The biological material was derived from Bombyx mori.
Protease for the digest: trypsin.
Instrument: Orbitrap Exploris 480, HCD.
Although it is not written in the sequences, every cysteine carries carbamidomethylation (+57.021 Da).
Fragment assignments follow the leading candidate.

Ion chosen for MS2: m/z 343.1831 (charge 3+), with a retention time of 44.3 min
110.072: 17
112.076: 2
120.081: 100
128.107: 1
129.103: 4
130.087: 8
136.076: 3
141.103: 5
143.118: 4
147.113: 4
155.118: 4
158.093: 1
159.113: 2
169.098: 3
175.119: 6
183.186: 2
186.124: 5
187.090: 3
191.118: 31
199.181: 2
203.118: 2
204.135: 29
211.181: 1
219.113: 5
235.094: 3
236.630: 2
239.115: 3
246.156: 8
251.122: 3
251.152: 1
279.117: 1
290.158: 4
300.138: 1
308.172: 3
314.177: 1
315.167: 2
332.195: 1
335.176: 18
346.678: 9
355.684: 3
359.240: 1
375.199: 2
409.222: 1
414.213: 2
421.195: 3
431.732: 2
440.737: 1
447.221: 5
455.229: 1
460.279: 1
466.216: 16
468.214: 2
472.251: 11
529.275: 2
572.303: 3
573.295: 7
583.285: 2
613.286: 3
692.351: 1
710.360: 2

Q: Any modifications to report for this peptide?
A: Negative.

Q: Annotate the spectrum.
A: 110.072 = immonium H | 120.081 = immonium F | 158.093 = y1-NH3+ | 175.119 = y1+ | 236.630 = y4++ | 239.115 = internal HT | 246.156 = y2+ | 251.152 = internal LH | 308.172 = internal GLH | 346.678 = y6-H2O++ | 355.684 = y6++ | 375.199 = y3+ | 409.222 = internal GLHT | 431.732 = y8-H2O++ | 440.737 = y8++ | 455.229 = y4-NH3+ | 472.251 = y4+ | 573.295 = y5+ | 692.351 = y6-H2O+ | 710.360 = y6+

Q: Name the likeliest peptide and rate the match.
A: FGLHTPEAR
Confidence in the match: high